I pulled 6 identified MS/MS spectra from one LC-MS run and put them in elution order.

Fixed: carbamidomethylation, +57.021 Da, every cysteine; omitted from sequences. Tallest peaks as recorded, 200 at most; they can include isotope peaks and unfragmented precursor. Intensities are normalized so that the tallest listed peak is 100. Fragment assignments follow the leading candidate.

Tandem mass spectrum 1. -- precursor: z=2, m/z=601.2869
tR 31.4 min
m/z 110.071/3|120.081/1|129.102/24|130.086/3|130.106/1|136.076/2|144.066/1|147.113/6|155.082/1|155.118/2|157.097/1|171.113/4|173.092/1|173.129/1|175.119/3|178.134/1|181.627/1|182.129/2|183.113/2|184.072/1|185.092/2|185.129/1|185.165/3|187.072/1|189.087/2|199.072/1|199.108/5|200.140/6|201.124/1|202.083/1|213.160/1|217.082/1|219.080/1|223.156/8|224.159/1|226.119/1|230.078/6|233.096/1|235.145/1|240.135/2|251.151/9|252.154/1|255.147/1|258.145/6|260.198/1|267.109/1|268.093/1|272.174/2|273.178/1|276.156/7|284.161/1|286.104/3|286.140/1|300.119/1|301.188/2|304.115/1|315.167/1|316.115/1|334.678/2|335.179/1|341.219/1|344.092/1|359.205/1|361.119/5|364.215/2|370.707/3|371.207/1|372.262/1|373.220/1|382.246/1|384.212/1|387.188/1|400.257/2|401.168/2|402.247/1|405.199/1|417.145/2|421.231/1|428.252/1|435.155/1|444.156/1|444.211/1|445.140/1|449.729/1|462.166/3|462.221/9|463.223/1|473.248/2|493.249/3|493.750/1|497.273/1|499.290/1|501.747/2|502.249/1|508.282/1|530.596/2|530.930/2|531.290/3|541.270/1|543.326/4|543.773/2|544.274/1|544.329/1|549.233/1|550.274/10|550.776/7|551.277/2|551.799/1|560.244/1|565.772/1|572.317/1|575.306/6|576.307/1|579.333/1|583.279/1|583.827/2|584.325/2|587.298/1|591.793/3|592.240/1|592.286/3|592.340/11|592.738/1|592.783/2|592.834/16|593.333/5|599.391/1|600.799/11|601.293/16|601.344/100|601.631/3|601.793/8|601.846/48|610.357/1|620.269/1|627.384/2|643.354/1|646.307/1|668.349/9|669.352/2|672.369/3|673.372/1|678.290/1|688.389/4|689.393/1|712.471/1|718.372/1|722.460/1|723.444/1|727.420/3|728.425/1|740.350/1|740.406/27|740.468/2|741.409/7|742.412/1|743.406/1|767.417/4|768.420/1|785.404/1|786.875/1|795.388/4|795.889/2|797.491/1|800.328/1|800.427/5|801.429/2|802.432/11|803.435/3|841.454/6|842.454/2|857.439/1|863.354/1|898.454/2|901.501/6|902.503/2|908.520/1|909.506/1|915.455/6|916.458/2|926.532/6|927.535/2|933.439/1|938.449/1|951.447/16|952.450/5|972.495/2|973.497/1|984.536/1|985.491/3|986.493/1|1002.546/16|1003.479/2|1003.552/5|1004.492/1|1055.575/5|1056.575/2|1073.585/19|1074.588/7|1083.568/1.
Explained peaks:
- y1 +R, 175.119
- y3 +LN, 402.247
- y4 +E, 531.290
- y5 +H, 668.349
- y5(2+), 334.678
- y6 +V, 767.417
- y6(2+), 384.212
- y7 +M, 898.454
- y7(2+), 449.729
- y8 +S, 985.491
- y8(2+), 493.249
- y9(2+) +T, 543.773
- b2 +DT, 217.082
- b3 +S, 304.115
- b4 +M, 435.155
- b7 +VHE, 800.328
- b2-18, 199.072
- b3-18, 286.104
- b4-18, 417.145
- a2, 189.087
- prec-18(2+), 592.286
- immonium H, 110.071
- y5(2+) iso1, 335.179
- y8(2+) iso1, 493.750
- y9(2+) iso1, 544.274
- prec-18(2+) iso1, 592.783
- y5 iso1, 669.352
- y6 iso1, 768.420
- y8 iso1, 986.493
Likeliest peptide: DTSMVHELNR, 0.90
Modifications: none; Molecular formula: C48H80N16O18S; Mass error: +2.9 ppm; Precursor neutral mass: 1200.559 Da
Probably co-isolated: KATVNLLGEEK, charge 2, m/z 601.35; its peaks: y1 147.113, b2 200.140, y2 276.156, b3 301.188, b4 400.257, y3 405.199, y4 462.221, y5 575.306, b6 627.384, y6 688.389, b7 740.468, b8 797.491, y7 802.432, y8 901.501, b9 926.532, y9 1002.546, b10 1055.575, y10 1073.585

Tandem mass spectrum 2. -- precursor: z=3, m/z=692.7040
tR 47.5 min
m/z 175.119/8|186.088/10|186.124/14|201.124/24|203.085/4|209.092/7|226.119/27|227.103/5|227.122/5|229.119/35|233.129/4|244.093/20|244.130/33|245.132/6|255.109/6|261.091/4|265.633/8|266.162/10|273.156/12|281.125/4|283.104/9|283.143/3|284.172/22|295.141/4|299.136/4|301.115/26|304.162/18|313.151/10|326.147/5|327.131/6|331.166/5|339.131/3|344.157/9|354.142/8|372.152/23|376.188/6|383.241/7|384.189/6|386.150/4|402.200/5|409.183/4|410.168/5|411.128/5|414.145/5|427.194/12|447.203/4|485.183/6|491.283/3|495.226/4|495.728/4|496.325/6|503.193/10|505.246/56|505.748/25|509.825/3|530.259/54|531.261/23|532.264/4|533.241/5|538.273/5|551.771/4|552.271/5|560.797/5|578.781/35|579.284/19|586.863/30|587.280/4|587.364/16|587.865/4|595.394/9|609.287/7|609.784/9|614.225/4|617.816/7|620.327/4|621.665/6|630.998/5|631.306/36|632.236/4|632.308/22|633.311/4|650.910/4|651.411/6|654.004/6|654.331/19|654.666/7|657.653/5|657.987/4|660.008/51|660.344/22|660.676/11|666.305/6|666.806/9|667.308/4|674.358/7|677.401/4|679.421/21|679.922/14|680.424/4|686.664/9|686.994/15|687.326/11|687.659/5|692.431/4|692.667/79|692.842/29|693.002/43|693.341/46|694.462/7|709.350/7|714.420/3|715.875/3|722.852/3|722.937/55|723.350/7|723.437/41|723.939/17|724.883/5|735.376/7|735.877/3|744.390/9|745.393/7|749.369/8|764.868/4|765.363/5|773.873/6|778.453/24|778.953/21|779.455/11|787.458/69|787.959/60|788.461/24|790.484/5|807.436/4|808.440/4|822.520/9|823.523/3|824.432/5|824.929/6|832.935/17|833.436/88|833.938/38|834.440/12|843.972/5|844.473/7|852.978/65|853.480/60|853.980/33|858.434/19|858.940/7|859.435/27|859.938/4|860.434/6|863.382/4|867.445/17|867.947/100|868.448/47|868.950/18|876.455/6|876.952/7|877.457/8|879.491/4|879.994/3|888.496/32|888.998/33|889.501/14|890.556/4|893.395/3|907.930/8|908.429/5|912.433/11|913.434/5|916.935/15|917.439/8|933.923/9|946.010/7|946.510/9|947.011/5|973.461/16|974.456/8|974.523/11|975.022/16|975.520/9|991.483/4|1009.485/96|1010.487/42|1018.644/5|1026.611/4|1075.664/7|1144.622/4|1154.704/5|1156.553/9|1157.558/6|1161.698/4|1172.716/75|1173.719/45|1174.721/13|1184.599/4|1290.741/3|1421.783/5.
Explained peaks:
- y2 +HK, 284.172
- y3 +V, 383.241
- y4 +L, 496.325
- y5 +V, 595.394
- y6 +V, 694.462
- y7 +Q, 822.520
- y9 +PV, 1018.644
- y9(2+), 509.825
- y10 +G, 1075.664
- y11 +P, 1172.716
- y11(2+), 586.863
- y12(2+) +K, 650.910
- y13(2+) +G, 679.421
- y14(2+) +S, 722.937
- y15(2+) +E, 787.458
- y16(2+) +M, 852.978
- y17(2+) +A, 888.496
- y18(2+) +D, 946.010
- y19(2+) +G, 974.523
- b3 +GAG, 186.088
- b4 +D, 301.115
- b5 +A, 372.152
- b6 +M, 503.193
- b7 +E, 632.236
- y2-18, 266.162
- y14-17(2+), 714.420
- y15-18(2+), 778.453
- y16-18(2+), 843.972
- y16-17(2+), 844.473
- y17-18(2+), 879.491
- b4-18, 283.104
- b5-18, 354.142
- b6-18, 485.183
- b7-18, 614.225
- a5, 344.157
- int(AGD), 244.093
- int(SGK), 273.156
- int(ESGK), 402.200
- y11(2+) iso1, 587.364
- y11(2+) iso2, 587.865
- y12(2+) iso1, 651.411
- y13(2+) iso1, 679.922
- y13(2+) iso2, 680.424
- y14(2+) iso1, 723.437
- y14(2+) iso2, 723.939
- y15-18(2+) iso1, 778.953
- y15-18(2+) iso2, 779.455
- y15(2+) iso1, 787.959
- y15(2+) iso2, 788.461
- y7 iso1, 823.523
- y16(2+) iso1, 853.480
- y16(2+) iso2, 853.980
- y17-18(2+) iso1, 879.994
- y17(2+) iso1, 888.998
- y17(2+) iso2, 889.501
- y18(2+) iso1, 946.510
- y18(2+) iso2, 947.011
- y19(2+) iso1, 975.022
- y19(2+) iso2, 975.520
- y11 iso1, 1173.719
- y11 iso2, 1174.721
Likeliest peptide: GAGDAMESGKPGPVQVVLVHK, 0.99
Modifications: none; Molecular formula: C90H150N26O28S; Mass error: +3.3 ppm; Precursor neutral mass: 2075.090 Da

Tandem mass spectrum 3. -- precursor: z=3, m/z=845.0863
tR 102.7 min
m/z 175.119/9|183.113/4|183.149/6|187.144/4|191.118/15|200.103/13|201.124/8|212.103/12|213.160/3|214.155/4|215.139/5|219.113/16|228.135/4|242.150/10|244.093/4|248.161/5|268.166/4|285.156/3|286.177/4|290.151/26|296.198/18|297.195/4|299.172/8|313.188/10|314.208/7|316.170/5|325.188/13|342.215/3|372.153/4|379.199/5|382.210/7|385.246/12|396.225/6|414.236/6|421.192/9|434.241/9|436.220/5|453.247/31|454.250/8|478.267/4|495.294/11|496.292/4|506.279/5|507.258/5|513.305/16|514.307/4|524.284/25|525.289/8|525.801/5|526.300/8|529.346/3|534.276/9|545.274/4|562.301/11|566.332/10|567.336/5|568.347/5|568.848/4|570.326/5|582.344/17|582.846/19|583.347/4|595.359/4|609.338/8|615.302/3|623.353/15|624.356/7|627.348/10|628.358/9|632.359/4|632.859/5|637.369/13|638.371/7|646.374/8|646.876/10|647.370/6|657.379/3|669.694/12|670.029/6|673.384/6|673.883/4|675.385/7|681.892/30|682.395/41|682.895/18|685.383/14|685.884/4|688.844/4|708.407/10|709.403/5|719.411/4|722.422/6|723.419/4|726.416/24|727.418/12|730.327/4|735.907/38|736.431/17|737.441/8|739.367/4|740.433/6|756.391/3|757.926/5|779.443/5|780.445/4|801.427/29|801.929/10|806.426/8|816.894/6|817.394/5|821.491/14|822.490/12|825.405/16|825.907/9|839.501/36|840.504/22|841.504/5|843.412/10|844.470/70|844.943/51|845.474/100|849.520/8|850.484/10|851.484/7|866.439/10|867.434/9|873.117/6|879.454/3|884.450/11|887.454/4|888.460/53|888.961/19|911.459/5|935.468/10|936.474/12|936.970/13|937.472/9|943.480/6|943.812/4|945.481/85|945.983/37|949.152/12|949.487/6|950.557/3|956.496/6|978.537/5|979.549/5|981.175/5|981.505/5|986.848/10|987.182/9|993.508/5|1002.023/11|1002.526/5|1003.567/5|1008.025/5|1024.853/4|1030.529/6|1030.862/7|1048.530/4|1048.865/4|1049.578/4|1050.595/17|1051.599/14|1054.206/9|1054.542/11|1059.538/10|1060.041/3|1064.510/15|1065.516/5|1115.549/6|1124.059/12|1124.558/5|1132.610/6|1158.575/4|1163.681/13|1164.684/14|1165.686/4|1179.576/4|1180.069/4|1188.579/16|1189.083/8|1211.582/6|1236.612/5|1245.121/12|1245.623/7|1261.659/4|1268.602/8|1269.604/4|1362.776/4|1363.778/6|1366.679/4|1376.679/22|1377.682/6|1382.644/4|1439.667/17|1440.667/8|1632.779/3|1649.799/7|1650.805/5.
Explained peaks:
- y2 +TK, 248.161
- y3 +W, 434.241
- y4 +Q, 562.301
- y5 +I, 675.385
- y6 +M, 806.426
- y7 +E, 935.468
- y8 +E, 1064.510
- y9 +F, 1211.582
- y10 +G, 1268.602
- y11 +N, 1382.644
- y12 +G, 1439.667
- y14 +PL, 1649.799
- y14(2+), 825.405
- b2 +QL, 242.150
- b3 +A, 313.188
- b4 +T, 414.236
- b5 +V, 513.305
- b6 +N, 627.348
- b7 +E, 756.391
- b8 +Q, 884.450
- y4-17, 545.274
- y5-18, 657.379
- y14-17, 1632.779
- y14-17(2+), 816.894
- b4-18, 396.225
- b5-18, 495.294
- b6-18, 609.338
- b7-17, 739.367
- b8-18, 866.439
- a2, 214.155
- b5 iso1, 514.307
- y14-17(2+) iso1, 817.394
- y14(2+) iso1, 825.907
- y8 iso1, 1065.516
- y10 iso1, 1269.604
- y12 iso1, 1440.667
- y14 iso1, 1650.805
Likeliest peptide: QLATVNEQPLGNGFEEMIQWTK, 0.99
Modifications: none; Molecular formula: C112H173N29O36S; Mass error: +2.0 ppm; Precursor neutral mass: 2532.237 Da
Probably co-isolated: AFAMIIDKLEEDINSSMTNSTAASRPPVTLR, charge 4, m/z 845.43; its peaks: y1 175.119, b2 219.113, b3 290.151, b4 421.192, b5 534.276, b9 1003.567, b10 1132.610, b11 1261.659, b12 1376.679

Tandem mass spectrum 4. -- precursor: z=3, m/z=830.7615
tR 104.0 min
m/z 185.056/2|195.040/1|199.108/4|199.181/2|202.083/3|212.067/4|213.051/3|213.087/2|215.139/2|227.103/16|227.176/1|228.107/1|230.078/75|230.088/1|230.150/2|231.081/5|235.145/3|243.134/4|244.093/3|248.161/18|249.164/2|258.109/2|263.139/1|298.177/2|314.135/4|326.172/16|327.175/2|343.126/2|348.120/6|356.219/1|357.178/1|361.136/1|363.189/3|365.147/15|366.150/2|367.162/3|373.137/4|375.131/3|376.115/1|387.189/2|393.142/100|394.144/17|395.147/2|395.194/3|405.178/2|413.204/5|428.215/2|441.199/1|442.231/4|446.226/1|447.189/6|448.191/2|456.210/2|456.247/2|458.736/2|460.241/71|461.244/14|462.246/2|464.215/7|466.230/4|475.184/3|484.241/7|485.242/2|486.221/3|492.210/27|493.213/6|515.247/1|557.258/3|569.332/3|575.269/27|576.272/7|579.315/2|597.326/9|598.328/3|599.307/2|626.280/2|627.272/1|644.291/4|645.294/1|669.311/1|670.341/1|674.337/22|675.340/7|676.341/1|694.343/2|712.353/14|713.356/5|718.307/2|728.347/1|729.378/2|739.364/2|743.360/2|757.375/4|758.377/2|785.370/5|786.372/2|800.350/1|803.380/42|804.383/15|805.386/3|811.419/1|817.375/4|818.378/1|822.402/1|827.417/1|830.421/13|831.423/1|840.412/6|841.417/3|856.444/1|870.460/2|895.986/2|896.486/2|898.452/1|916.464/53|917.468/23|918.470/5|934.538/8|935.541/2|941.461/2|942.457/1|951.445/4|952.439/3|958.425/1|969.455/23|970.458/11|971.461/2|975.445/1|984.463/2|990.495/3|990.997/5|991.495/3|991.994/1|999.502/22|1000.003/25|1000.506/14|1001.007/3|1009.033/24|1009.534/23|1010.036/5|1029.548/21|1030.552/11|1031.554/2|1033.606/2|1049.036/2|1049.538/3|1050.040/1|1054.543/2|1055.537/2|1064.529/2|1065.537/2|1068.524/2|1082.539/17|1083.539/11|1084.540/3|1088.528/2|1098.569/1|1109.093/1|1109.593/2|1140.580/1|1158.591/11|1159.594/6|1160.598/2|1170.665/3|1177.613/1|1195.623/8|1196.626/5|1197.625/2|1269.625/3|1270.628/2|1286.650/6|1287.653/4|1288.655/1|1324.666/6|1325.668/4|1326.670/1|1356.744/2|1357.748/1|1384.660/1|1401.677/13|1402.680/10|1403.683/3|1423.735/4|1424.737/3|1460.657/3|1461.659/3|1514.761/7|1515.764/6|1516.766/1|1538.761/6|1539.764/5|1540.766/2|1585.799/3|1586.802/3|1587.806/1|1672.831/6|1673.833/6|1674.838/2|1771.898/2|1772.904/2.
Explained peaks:
- y8, 934.538
- y9 +V, 1033.606
- y10 +H, 1170.665
- y11 +W, 1356.744
- y15(2+), 895.986
- y17(2+) +PE, 1009.033
- y19(2+) +SL, 1109.093
- b4, 361.136
- b21(2+), 1158.591
- b4-18, 343.126
- b5-18, 456.210
- y15(2+) iso1, 896.486
- y8 iso1, 935.541
- y17(2+) iso1, 1009.534
- y17(2+) iso2, 1010.036
- y19(2+) iso1, 1109.593
- y11 iso1, 1357.748
Likeliest peptide: GSESLPETGYLWHVPLTFITSR, 0.90
Modifications: none; Molecular formula: C115H172N28O34; Mass error: +1.4 ppm; Precursor neutral mass: 2489.263 Da
Probably co-isolated: DNYVPEVSALDQEIIEVDPDTK, charge 3, m/z 830.41; its peaks: b2 230.078, y2 248.161, y3 363.189, b3 393.142, y4 460.241, b4 492.210, y5 575.269, y6 674.337, b6 718.307, y7 803.380, b7 817.375, y8 916.464, b9 975.445, y9 1029.548, b10 1088.528, y11 1286.650, y12 1401.677, b13 1460.657, y13 1514.761, y14 1585.799, y15 1672.831, y16 1771.898

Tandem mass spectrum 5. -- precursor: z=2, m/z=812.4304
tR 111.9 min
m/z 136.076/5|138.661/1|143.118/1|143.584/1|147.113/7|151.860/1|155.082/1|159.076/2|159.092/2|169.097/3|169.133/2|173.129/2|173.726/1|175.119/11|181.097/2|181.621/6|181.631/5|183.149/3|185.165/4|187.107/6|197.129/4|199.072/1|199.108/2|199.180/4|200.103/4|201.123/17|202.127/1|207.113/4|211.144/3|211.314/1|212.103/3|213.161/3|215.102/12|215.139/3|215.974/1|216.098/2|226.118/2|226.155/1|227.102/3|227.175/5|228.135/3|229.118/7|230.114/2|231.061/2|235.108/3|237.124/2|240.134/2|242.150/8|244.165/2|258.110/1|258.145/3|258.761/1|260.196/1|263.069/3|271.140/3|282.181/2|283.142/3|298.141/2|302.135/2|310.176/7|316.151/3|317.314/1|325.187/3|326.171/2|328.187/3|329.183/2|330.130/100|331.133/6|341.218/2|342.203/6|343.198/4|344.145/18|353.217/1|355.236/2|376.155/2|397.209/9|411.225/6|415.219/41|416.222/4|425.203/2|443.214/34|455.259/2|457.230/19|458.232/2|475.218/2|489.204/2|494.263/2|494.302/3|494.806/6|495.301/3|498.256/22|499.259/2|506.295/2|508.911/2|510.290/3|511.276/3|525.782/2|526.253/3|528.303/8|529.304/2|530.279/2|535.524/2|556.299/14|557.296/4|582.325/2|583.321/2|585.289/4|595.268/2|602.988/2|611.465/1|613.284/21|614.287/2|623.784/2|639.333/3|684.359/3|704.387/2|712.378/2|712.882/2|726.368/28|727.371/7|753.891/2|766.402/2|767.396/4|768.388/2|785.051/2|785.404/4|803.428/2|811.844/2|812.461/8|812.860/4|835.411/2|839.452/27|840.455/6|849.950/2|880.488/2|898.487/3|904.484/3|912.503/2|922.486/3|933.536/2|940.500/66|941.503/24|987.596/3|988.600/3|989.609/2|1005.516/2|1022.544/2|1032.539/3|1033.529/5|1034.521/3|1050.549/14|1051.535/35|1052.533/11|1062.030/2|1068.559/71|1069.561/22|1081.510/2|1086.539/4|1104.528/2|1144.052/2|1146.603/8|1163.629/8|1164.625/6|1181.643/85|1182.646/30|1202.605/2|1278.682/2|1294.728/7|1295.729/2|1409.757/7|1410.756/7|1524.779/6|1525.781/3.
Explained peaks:
- y1 +K, 147.113
- y2 +Y, 310.176
- y3 +T, 411.225
- y4 +S, 498.256
- y5 +D, 613.284
- y6 +L, 726.368
- y7 +L, 839.452
- y8 +T, 940.500
- y9 +Q, 1068.559
- y10 +L, 1181.643
- y11 +I, 1294.728
- y12 +D, 1409.757
- y13 +D, 1524.779
- b2 +VD, 215.102
- b3 +D, 330.130
- b4 +I, 443.214
- b5 +L, 556.299
- b6 +Q, 684.359
- b7 +T, 785.404
- b8 +L, 898.487
- y5-18, 595.268
- y8-18, 922.486
- y9-18, 1050.549
- y9-17, 1051.535
- y9-18(2+), 525.782
- y10-18, 1163.629
- y10-18(2+), 582.325
- y13-18(2+), 753.891
- b4-18, 425.203
- b7-18, 767.396
- a2, 187.107
- a3, 302.135
- a4, 415.219
- a5, 528.303
- prec-18(2+), 803.428
- int(TL-18), 197.129
- int(IL-28), 199.180
- int(DI-28), 201.123
- int(QT-18), 212.103
- int(TL), 215.139
- int(IL), 227.175
- int(DI), 229.118
- int(QT), 230.114
- int(DD), 231.061
- int(LQ), 242.150
- int(LDS-18), 298.141
- int(LDS), 316.151
- int(LQT-18), 325.187
- int(DIL), 342.203
- int(LQT), 343.198
- int(DDI), 344.145
- int(ILQ), 355.236
- int(DDIL), 457.230
- immonium Y, 136.076
- int(DI-28) iso1, 202.127
- b3 iso1, 331.133
- a4 iso1, 416.222
- int(DDIL) iso1, 458.232
- y4 iso1, 499.259
- a5 iso1, 529.304
- y5 iso1, 614.287
- y6 iso1, 727.371
- y7 iso1, 840.455
- y8 iso1, 941.503
- y9-17 iso1, 1052.533
- y9 iso1, 1069.561
- y10-18 iso1, 1164.625
- y10 iso1, 1182.646
- y11 iso1, 1295.729
- y12 iso1, 1410.756
- y13 iso1, 1525.781
Likeliest peptide: VDDILQTLLDSTYK, 0.99
Modifications: none; Molecular formula: C72H118N16O26; Mass error: +3.6 ppm; Precursor neutral mass: 1622.846 Da

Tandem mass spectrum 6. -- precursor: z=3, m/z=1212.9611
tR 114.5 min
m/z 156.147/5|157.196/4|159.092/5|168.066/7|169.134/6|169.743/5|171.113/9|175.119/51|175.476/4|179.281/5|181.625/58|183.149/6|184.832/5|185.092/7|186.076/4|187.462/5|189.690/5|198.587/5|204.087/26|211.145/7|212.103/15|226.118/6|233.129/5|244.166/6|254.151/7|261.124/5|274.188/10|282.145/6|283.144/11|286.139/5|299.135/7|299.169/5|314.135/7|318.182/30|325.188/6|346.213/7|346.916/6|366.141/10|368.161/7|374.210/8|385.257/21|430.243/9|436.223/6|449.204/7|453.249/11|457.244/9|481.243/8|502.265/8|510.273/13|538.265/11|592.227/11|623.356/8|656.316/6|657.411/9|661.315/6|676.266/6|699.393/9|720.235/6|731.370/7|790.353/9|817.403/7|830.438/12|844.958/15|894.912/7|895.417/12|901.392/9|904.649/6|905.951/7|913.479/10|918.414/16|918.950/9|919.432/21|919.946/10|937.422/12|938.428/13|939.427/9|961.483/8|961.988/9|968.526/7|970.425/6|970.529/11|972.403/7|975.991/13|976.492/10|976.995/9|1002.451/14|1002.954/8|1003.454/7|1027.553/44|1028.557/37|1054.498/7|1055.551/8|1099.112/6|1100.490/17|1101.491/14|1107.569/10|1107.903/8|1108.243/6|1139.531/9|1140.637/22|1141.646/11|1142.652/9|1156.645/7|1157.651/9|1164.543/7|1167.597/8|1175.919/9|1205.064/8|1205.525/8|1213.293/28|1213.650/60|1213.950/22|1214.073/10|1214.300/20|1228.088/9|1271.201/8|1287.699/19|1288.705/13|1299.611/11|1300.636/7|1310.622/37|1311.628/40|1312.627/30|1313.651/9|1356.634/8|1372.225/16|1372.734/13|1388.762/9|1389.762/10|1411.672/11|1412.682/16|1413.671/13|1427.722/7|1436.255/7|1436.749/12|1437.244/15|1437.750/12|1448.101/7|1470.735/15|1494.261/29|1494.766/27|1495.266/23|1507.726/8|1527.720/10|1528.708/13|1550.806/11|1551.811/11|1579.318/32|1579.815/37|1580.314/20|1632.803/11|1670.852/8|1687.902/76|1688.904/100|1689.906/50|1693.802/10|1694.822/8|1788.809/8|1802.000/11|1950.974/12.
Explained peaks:
- y1 +R, 175.119
- y3 +PL, 385.257
- y9, 970.529
- y10 +G, 1027.553
- y11 +I, 1140.637
- y12 +F, 1287.699
- y13 +T, 1388.762
- y16 +PTT, 1687.902
- y21(2+), 1156.645
- y26(2+), 1436.255
- b2 +LG, 171.113
- b3 +F, 318.182
- b4 +Y, 481.243
- b5 +G, 538.265
- b8 +LDE, 895.417
- b16(2+), 918.950
- y16-17, 1670.852
- y26-17(2+), 1427.722
- a4, 453.249
- a5, 510.273
- int(GLD), 286.139
- int(GFY), 368.161
- int(YGLD), 449.204
- y10 iso1, 1028.557
- y11 iso1, 1141.646
- y11 iso2, 1142.652
- y12 iso1, 1288.705
- y13 iso1, 1389.762
- y26(2+) iso1, 1436.749
- y26(2+) iso2, 1437.244
- y26(2+) iso3, 1437.750
- y16 iso1, 1688.904
- y16 iso2, 1689.906
Likeliest peptide: LGFYGLDESDLDKVFHLPTTTFIGGQESALPLR, 0.99
Modifications: none; Molecular formula: C167H254N40O51; Mass error: +2.8 ppm; Precursor neutral mass: 3635.861 Da
Probably co-isolated: ASPNSFWQPYIQTLPSEYDTPLYFEEEEVR, charge 3, m/z 1212.57; its peaks: y2 274.188, y5 661.315, b7 790.353, b8 918.414, y7 937.422, y8 1100.490, y10 1310.622, y11 1411.672

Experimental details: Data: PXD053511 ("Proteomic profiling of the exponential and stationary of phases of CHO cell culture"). The sample was taken from Cricetulus griseus. Cells treated briefly with cycloheximide, pelleted, RIPA lysis with sonication, semi-automated SP3 tryptic digestion; nano-LC C18 (50 cm PepMap) 140 min gradient, Orbitrap Eclipse positive-mode DDA with HCD, Orbitrap MS2. Recorded for this sample: strain: CHO-K1GS (non-antibody producing); material: cell pellet; medium: CD FortiCHO with 4 mM L-glutamine; treatment: cycloheximide before harvest; dose: 100 µg/ml for 5 min; time: 96 h (exponential phase). enzyme=trypsin. These are HCD spectra acquired on Orbitrap Eclipse.